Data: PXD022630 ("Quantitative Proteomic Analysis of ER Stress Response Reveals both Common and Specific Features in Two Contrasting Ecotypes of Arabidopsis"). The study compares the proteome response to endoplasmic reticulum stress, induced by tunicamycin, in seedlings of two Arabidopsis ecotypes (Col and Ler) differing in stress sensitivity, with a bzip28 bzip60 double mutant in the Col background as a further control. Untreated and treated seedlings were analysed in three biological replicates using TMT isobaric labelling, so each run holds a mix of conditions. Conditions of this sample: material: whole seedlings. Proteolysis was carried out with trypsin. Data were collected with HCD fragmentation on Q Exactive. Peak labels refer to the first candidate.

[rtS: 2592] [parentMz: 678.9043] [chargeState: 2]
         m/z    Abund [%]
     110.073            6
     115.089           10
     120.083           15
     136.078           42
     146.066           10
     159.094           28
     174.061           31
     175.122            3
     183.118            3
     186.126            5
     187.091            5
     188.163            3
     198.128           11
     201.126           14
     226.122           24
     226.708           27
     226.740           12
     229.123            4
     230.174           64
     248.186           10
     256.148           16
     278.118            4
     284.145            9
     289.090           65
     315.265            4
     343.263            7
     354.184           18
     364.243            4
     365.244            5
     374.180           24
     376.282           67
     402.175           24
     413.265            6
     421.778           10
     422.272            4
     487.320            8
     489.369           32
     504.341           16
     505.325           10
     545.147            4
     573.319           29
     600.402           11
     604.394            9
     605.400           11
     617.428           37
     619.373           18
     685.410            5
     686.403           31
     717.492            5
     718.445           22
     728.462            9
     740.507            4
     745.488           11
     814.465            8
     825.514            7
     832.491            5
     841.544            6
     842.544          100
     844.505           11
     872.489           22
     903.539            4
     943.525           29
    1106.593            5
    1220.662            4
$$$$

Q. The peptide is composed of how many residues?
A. Residue count: 9.

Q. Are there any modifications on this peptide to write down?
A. Yes. To be listed: acetylation on the N-terminus and a TMT 6/10/11-plex tag on K9.

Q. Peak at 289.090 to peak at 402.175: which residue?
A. It works out to 113.085, which fits leucine or isoleucine (L/I) (residue mass 113.084).

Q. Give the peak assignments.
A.
* 376.28 = y1+ +K(tmt)
* 489.37 = y2+ +L
* 617.43 = y3+ +Q
* 745.49 = y4+ +Q
* 842.54 = y5+ +P
* 421.78 = y5++
* 174.06 = b1+ +(ac)-M
* 289.09 = b2+ +D
* 402.18 = b3+ +L
* 600.40 = y3-NH3+
* 728.46 = y4-NH3+
* 825.51 = y5-NH3+
* 413.27 = y5-NH3++
* 146.07 = a1+
* 374.18 = a3+
* 198.13 = internal PQ-CO
* 201.13 = internal DL-CO
* 226.12 = internal PQ
* 229.12 = internal DL
* 354.18 = internal PQQ
* 230.17 = tag ion
* 422.27 = y5++ 13C

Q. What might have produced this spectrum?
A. (ac)-MDLIPQQLK(tmt) - 99%